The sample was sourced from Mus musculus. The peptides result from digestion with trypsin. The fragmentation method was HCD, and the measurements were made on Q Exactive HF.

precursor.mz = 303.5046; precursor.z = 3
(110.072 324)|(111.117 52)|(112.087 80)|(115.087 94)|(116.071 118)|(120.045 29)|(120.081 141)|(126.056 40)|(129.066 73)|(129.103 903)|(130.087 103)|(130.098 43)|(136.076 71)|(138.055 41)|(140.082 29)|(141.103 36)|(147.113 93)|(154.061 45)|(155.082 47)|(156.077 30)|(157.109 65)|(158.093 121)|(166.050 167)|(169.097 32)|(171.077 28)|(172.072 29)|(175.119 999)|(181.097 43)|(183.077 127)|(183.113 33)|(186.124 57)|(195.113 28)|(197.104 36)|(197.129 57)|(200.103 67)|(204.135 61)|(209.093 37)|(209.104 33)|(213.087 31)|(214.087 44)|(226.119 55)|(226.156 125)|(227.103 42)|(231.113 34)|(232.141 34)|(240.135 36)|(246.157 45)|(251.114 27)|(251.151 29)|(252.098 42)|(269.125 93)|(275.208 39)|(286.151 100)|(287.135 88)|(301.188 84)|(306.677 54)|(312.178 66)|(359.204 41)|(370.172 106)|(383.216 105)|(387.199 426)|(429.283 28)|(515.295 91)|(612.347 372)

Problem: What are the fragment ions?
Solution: 175.12 = y1, 387.20 = y3, 515.30 = y4, 612.35 = y5, 306.68 = y5^2+, 200.10 = b2, 157.11 = y1-H2O, 158.09 = y1-NH3, 370.17 = y3-NH3, 183.08 = b2-NH3, 112.09 = imm R-NH3

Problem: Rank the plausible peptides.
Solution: {"AQPPKPDR": "confident, 99%"}

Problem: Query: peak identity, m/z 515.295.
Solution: Peak at m/z 515.295, assigned y4: the last 4 residues (KPDR), charge 1+.